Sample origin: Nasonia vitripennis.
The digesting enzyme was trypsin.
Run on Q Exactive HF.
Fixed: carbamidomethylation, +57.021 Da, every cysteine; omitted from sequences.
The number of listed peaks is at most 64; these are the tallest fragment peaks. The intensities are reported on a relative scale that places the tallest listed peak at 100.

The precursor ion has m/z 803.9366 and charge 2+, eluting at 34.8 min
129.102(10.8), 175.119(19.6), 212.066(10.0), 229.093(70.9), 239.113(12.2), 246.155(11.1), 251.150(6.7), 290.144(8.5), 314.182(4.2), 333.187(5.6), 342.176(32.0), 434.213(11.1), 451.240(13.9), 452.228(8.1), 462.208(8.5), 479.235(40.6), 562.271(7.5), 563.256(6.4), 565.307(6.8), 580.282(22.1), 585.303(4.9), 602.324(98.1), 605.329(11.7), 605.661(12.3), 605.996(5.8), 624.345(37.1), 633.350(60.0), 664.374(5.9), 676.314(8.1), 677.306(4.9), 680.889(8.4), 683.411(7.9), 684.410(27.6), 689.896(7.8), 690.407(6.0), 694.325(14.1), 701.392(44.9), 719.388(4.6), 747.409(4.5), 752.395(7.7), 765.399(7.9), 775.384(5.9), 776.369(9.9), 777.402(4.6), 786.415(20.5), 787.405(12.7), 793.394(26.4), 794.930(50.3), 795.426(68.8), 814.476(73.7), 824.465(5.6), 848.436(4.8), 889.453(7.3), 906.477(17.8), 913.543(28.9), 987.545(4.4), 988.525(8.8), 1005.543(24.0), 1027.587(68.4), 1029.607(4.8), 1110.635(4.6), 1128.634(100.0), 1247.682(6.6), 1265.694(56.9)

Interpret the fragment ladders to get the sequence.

The precursor's neutral mass is 1605.859 Da, given m/z 803.9366 and charge 2+.

Series: y; read from: C-terminus; start: water plus a proton (19.018):
y1 175.119: +156.101 = R
y3 333.187: +158.068 = a mass that would fit A + S, or G + T
y(n) 602.324: +269.137 = a stretch of undetermined residues
y(n) 701.392: +99.068 = V
y(n) 814.476: +113.084 = L/I
y(n) 913.543: +99.067 = V
y(n) 1027.587: +114.044 = N
y(n) 1128.634: +101.047 = T
y(n) 1265.694: +137.060 = H
What remains between the final y ion and the whole peptide (MH+)? 341.17 = a stretch of undetermined residues

The b ladder begins at 1.007 (a proton) and is read from the N-terminus:
b2 229.093: +228.086 = a mass that would fit M + P, or N + N
b3 342.176: +113.083 = L/I
b4 479.235: +137.059 = H
b5 580.282: +101.047 = T
b6 694.325: +114.043 = N
b7 793.394: +99.069 = V
b8 906.477: +113.083 = L/I
b9 1005.543: +99.066 = V

These steps get as far as <228.086>LHTNVLV<269.137><158.068>R, leaving the gaps open. Any L could be I.

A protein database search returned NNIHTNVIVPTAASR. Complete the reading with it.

NN accounts for the 228.086 gap (calc. 228.086).
PTA accounts for the 269.137 gap (calc. 269.138).
AS accounts for the 158.068 gap (calc. 158.069).
Total: 1605.859 Da calculated, 1605.859 Da from the precursor.

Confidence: firm
Fragment ions: [(175.12, "y1"), (333.19, "y3"), (602.32, "y6"), (701.39, "y7"), (814.48, "y8"), (913.54, "y9"), (1027.59, "y10"), (1128.63, "y11"), (1265.69, "y12"), (633.35, "y12(2+)"), (689.90, "y13(2+)"), (229.09, "b2"), (342.18, "b3"), (479.24, "b4"), (580.28, "b5"), (694.33, "b6"), (793.39, "b7"), (906.48, "b8"), (1005.54, "b9"), (585.30, "y6-NH3"), (1247.68, "y12-H2O"), (624.35, "y12-H2O(2+)"), (680.89, "y13-H2O(2+)"), (212.07, "b2-NH3"), (462.21, "b4-NH3"), (562.27, "b5-H2O"), (563.26, "b5-NH3"), (676.31, "b6-H2O"), (775.38, "b7-H2O"), (776.37, "b7-NH3"), (889.45, "b8-NH3"), (988.53, "b9-NH3"), (314.18, "a3"), (451.24, "a4"), (765.40, "a7"), (794.93, "precursor-H2O(2+)"), (795.43, "precursor-NH3(2+)"), (239.11, "internal-HT"), (251.15, "internal-IH")]